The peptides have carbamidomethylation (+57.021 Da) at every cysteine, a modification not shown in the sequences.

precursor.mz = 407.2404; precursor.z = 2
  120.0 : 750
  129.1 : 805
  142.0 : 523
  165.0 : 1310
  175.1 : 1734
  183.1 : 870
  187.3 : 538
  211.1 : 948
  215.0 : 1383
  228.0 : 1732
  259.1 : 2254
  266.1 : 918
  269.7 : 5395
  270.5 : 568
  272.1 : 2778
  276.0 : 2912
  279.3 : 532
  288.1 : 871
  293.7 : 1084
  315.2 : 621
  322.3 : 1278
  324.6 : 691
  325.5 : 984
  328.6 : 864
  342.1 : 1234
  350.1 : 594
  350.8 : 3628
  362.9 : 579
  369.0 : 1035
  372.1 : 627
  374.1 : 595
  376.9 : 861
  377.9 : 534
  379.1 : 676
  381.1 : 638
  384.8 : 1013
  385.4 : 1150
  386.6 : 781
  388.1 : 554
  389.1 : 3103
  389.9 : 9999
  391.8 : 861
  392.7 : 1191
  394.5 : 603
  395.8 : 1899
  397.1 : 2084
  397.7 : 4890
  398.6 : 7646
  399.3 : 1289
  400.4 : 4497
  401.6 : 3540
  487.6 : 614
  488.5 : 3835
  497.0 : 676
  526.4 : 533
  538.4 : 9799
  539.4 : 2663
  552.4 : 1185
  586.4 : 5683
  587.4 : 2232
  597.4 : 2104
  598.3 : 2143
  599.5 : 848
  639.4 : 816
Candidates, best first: no reliable match
Measured neutral mass: 812.466 Da

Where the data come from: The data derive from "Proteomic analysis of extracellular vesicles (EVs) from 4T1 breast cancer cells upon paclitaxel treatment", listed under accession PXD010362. The biological material was derived from Mus musculus. Conditions of this sample: strain: 4T1; material: extracellular vesicles; treatment: vehicle (cremophor); time: 72 h; medium: EV-depleted medium with 5% FBS. MS/MS acquired on LTQ Orbitrap Elite. MS2 resolution: low (0.5 m/z tolerance).